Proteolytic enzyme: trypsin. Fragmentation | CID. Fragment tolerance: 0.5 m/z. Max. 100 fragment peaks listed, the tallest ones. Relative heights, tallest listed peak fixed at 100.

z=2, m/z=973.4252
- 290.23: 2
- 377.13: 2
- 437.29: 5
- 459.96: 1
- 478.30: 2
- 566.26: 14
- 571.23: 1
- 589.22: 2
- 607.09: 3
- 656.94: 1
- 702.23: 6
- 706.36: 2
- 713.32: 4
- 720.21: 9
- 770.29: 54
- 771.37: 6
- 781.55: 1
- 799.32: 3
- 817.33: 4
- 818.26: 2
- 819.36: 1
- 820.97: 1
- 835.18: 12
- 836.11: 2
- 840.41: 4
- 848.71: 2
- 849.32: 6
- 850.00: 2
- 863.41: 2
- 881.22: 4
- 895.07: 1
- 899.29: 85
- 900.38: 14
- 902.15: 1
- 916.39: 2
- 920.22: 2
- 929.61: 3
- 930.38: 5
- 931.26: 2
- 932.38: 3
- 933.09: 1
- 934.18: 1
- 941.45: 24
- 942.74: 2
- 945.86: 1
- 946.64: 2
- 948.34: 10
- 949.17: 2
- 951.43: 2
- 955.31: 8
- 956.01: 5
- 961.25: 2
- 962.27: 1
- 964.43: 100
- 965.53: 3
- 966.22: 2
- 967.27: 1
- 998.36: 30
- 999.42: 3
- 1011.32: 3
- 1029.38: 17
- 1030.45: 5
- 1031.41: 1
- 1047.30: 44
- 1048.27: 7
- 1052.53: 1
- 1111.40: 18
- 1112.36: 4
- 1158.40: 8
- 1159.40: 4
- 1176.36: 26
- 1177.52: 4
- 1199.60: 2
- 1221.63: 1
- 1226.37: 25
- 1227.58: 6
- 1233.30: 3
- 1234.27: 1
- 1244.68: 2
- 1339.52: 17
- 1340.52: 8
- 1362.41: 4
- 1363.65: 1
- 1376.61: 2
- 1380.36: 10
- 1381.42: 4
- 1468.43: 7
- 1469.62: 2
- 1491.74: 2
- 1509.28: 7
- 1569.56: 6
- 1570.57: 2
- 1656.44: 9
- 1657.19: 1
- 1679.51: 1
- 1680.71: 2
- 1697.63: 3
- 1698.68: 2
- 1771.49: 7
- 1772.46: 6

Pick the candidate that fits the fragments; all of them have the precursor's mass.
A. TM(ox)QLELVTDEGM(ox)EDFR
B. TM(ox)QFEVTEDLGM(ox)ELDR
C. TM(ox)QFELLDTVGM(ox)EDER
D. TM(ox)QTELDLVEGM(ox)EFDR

(D)

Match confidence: probable
Marked peaks: y_3+ +FDR at 437.29 | y_4+ +E at 566.26 | y_5+ +M(ox) at 713.32 | y_6+ +G at 770.29 | y_7+ +E at 899.29 | y_8+ +V at 998.36 | y_9+ +L at 1111.40 | y_10+ +D at 1226.37 | y_11+ +L at 1339.52 | y_12+ +E at 1468.43 | y_13+ +T at 1569.56 | y_14+ +Q at 1697.63 | y_14++ at 849.32 | b_3+ +TM(ox)Q at 377.13 | b_5+ +TE at 607.09 | b_6+ +L at 720.21 | b_7+ +D at 835.18 | b_8+ +L at 948.34 | b_9+ +V at 1047.30 | b_10+ +E at 1176.36 | b_11+ +G at 1233.30 | b_12+ +M(ox) at 1380.36 | b_14+ +EF at 1656.44 | b_15+ +D at 1771.49 | y_7-H2O+ at 881.22 | b_5-H2O+ at 589.22 | b_6-H2O+ at 702.23 | b_7-H2O+ at 817.33 | b_8-H2O+ at 930.38 | b_9-H2O+ at 1029.38 | b_10-H2O+ at 1158.40 | b_12-H2O+ at 1362.41 | precursor-H2O++ at 964.43 | y_6+ 13C at 771.37 | b_7+ 13C at 836.11 | y_7+ 13C at 900.38 | b_8+ 13C at 949.17 | y_8+ 13C at 999.42 | b_9+ 13C at 1048.27 | y_9+ 13C at 1112.36 | b_10+ 13C at 1177.52 | b_11+ 13C at 1234.27 | y_11+ 13C at 1340.52 | b_12+ 13C at 1381.42 | y_12+ 13C at 1469.62 | y_13+ 13C at 1570.57 | y_14+ 13C at 1698.68 | b_15+ 13C at 1772.46